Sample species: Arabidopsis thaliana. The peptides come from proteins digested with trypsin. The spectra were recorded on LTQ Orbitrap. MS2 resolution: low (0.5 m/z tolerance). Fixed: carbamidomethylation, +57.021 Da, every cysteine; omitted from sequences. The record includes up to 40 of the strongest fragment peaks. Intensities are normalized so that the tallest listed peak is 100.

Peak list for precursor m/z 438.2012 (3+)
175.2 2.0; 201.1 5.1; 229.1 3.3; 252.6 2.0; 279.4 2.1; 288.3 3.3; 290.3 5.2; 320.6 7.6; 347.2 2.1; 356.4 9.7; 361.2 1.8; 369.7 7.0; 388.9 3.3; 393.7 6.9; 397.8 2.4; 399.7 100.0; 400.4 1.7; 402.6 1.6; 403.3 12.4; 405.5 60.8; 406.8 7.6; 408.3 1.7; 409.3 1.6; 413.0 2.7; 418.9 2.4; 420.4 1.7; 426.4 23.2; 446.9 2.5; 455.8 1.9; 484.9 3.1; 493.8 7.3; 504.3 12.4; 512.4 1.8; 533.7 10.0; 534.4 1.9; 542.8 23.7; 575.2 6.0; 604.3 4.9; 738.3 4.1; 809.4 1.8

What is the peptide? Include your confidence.
DLS[+79.9663]RGEATLDR (very high, 99%)

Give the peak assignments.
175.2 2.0 [y_1]; 201.1 5.1 [a_2]; 229.1 3.3 [b_2]; 252.6 2.0 [unknown]; 279.4 2.1 [unknown]; 288.3 3.3 [y_5(2+)]; 290.3 5.2 [y_2]; 320.6 7.6 [b_6-H3PO4(2+)]; 347.2 2.1 [unknown]; 356.4 9.7 [b_7-H3PO4(2+)]; 361.2 1.8 [unknown]; 369.7 7.0 [b_6(2+)]; 388.9 3.3 [unknown]; 393.7 6.9 [unknown]; 397.8 2.4 [unknown]; 399.7 100.0 [unknown]; 400.4 1.7 [unknown]; 402.6 1.6 [unknown]; 403.3 12.4 [y_3]; 405.5 60.8 [p-H3PO4(3+)]; 406.8 7.6 [b_8-H3PO4(2+)]; 408.3 1.7 [unknown]; 409.3 1.6 [unknown]; 413.0 2.7 [unknown]; 418.9 2.4 [unknown]; 420.4 1.7 [unknown]; 426.4 23.2 [unknown]; 446.9 2.5 [b_8-H2O(2+)]; 455.8 1.9 [unknown]; 484.9 3.1 [unknown]; 493.8 7.3 [y_9-H3PO4(2+)]; 504.3 12.4 [y_4]; 512.4 1.8 [unknown]; 533.7 10.0 [y_9-H2O(2+)]; 534.4 1.9 [unknown]; 542.8 23.7 [y_9(2+)]; 575.2 6.0 [y_5]; 604.3 4.9 [unknown]; 738.3 4.1 [b_6]; 809.4 1.8 [b_7]

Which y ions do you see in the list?
y1, y2, y3, y4, y5 and y9.

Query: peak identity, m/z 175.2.
Peak at m/z 175.2, assigned y_1: the last residue (R), charge 1+.

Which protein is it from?
SUN domain-containing protein 1 (SUN1, Q9FF75), residues 52 to 62 (not unique: other genes encoding it, 3).